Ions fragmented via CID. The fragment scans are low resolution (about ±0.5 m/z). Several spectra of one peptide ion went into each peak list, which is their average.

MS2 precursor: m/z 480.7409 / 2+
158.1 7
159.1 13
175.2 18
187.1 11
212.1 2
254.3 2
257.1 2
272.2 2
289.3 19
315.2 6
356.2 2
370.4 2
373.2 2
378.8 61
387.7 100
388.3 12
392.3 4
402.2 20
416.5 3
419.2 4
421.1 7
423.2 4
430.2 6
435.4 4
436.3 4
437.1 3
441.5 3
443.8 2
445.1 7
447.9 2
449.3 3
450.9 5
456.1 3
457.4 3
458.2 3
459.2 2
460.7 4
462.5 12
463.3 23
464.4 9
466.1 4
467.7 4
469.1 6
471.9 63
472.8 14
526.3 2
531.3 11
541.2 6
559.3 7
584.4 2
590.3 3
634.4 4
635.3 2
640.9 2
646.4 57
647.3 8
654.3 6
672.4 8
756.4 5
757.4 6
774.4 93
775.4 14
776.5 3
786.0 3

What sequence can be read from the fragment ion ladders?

Precursor (2+) at m/z 480.7409: neutral mass 959.467 Da.

From a start of water plus a proton (19.018), the y ions read from the C-terminal end:
y1 175.2: +156.2 = R
y2 289.3: +114.1 = N
y3 402.2: +112.9 = L/I
y4 531.3: +129.1 = E
y5 646.4: +115.1 = D
y6 774.4: +128.0 = K/Q
From the last y ion to the whole peptide (MH+): 186.1 = a gap consistent with W, or A + D, or E + G, or S + V

b fragments, read from the N-terminus, starting with one proton (1.007):
b 187.1: +186.1 = a gap consistent with W, or A + D, or E + G, or S + V
b 315.2: +128.1 = K/Q
b 430.2: +115.0 = D
b 559.3: +129.1 = E
b 672.4: +113.1 = L/I
(MH+ - H2O) less the final b ion: 270.1 = a gap consistent with N + R

What the steps support is (186.1 Da)(K/Q)DELNR; they leave the rest open. Each L may be isoleucine.

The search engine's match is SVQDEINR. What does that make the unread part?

SV accounts for the 186.1 gap (calc. 186.100).
Its calculated mass is 959.467 Da, and the precursor gives 959.467.

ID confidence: confident, 99%
Assigned peaks: 387.7 y6++ | 774.4 y6 | 471.9 precursor-H2O++ | 378.8 y6-H2O++ | 646.4 y5 | 402.2 y3 | 289.3 y2 | 175.2 y1 | 775.4 y6 iso1 | 159.1 a2 | 531.3 y4 | 187.1 b2 | 672.4 b6 | 647.3 y5 iso1 | 559.3 b5 | 654.3 b6-H2O | 315.2 b3 | 430.2 b4 | 541.2 b5-H2O | 757.4 y6-NH3 | 756.4 y6-H2O | 272.2 y2-NH3